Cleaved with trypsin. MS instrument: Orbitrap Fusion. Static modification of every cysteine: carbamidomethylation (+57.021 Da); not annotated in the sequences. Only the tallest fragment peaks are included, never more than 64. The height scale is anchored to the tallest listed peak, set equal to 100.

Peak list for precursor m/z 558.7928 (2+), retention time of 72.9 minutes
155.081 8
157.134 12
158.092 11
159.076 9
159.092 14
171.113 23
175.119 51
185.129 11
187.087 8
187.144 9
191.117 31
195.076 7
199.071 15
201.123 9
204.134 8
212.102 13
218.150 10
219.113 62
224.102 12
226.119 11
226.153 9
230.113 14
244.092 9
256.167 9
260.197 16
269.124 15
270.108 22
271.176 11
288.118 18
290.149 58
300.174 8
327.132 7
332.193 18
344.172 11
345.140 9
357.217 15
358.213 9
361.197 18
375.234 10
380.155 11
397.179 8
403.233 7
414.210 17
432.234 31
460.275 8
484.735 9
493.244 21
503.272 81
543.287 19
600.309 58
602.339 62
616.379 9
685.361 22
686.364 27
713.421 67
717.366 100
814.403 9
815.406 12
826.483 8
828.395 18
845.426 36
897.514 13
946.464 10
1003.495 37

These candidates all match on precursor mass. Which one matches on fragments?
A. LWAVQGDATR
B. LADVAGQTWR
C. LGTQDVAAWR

Result: C, LGTQDVAAWR.

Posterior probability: 99%
What each peak is:
- y1-NH3+, 158.092
- int. GT, 159.076
- W immonium, 159.092
- b2+, 171.113
- y1+, 175.119
- int. TQ-H2O, 212.102
- int. TQ, 230.113
- int. QD, 244.092
- int. TQD-H2O, 327.132
- y2-NH3+, 344.172
- int. TQD, 345.140
- y2+, 361.197
- y7-H2O++, 414.210
- y3+, 432.234
- y9-H2O++, 493.244
- y4+, 503.272
- y5+, 602.339
- y6+, 717.366
- y7-NH3+, 828.395
- y7+, 845.426
- y8+, 946.464
- y9+, 1003.495